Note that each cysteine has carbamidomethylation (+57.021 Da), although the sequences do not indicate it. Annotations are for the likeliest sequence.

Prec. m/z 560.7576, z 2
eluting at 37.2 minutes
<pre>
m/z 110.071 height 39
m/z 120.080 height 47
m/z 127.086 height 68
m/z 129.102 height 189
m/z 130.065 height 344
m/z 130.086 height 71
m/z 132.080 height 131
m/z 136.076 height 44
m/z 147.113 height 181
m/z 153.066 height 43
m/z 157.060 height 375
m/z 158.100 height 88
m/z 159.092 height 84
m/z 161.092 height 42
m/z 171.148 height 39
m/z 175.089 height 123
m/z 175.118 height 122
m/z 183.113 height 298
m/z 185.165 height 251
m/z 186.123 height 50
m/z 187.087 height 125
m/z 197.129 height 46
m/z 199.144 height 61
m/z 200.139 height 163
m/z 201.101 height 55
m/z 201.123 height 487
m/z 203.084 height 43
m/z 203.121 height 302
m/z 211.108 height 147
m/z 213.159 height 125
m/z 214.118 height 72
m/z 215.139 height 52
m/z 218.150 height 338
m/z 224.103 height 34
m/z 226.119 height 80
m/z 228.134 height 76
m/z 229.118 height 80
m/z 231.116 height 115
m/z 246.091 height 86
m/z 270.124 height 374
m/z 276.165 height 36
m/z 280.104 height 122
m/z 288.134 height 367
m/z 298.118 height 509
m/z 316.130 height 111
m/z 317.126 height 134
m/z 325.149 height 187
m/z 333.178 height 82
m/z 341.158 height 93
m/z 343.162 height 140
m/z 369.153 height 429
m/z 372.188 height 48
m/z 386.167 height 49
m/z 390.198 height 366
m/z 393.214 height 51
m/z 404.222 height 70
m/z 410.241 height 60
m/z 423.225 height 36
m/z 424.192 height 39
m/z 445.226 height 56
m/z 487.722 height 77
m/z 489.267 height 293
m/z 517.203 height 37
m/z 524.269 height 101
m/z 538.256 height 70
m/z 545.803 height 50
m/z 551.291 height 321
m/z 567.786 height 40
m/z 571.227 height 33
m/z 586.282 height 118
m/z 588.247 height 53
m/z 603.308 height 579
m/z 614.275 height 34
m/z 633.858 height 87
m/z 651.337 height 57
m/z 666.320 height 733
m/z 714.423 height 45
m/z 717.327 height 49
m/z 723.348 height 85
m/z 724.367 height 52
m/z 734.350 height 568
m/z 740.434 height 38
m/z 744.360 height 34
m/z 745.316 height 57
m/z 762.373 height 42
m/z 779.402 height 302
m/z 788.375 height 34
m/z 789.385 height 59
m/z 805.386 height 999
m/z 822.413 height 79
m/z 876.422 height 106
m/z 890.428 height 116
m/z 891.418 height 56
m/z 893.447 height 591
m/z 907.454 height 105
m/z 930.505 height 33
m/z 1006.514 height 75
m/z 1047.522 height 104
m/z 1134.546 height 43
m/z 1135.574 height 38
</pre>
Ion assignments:
147.113	y1 +K
218.150	y2 +A
333.178	y3 +D
390.198	y4 +G
489.267	y5 +V
603.308	y6 +N
734.350	y7 +M
805.386	y8 +A
316.130	b2 +EW
129.102	y1-H2O
130.086	y1-NH3
200.139	y2-H2O
201.123	y2-NH3
372.188	y4-H2O
586.282	y6-NH3
717.327	y7-NH3
487.722	y9-NH3++
298.118	b2-H2O
369.153	b3-H2O
288.134	a2
317.126	internal-AMN
343.162	internal-VGDA
386.167	internal-NVGD
159.092	W immonium
Top hit: EWAMNVGDAK
Match confidence: firm
Not ruled out: -
Molecular formula: C48H73N13O16S | Calculated mass: 1119.5019 Da | Mass error: -1.1 ppm | Bond coverage: 8 of 9 | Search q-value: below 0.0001 | From protein: Catechol O-methyltransferase (Comt, O88587) | Residues: 80-89 | Neutral mass: 1119.501 Da | Order not fixed by the main ion series: E1-W2

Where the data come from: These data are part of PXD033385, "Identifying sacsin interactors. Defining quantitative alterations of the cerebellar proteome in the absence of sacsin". Organisms in this study: Homo sapiens and Mus musculus. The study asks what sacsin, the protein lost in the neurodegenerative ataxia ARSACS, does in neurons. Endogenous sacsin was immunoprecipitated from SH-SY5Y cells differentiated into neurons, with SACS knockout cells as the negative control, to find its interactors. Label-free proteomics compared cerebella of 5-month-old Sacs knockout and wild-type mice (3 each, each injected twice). The sample: strain: C57BL/6; material: cerebellum; genotype: wild type; extract: whole tissue lysate (8 M urea); method: Orbitrap Exploris 480. Protein digestion was performed with trypsin. Method used for fragmentation: HCD.